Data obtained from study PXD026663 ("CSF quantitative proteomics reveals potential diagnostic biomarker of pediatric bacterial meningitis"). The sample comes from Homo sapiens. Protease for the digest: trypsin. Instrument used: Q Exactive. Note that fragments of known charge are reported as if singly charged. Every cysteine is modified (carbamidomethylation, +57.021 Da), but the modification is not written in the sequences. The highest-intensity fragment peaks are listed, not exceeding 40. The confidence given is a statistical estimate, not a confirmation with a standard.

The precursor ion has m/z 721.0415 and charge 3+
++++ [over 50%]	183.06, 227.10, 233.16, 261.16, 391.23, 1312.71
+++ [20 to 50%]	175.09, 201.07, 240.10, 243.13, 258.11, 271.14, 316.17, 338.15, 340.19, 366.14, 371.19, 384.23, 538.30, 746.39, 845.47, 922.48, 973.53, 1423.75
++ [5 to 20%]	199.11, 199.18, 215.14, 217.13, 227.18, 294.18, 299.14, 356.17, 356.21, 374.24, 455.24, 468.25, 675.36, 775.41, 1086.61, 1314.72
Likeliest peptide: W[Dioxidation]FLLEQPEIQVAHFPFK, 90%
Mass error: -0.8 ppm | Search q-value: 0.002 | Protein match: Alpha-2-antiplasmin (SERPINF2, P08697) | Location: 277-293 | Order not fixed by the main ion series: W1-F2, L3-Q6, P7-E8, F16-K17
Matched peaks: 294.18: y_2; 338.15: a_2; 340.19: PEI internal; 356.17: AHF internal; 366.14: b_2; 371.19: LEQ internal; 374.24: FLL internal; 391.23: y_3; 455.24: VAHF internal; 468.25: LEQP internal; 538.30: y_4; 675.36: y_5; 746.39: y_6; 845.47: y_7; 973.53: y_8; 1086.61: y_9; 1312.71: y_11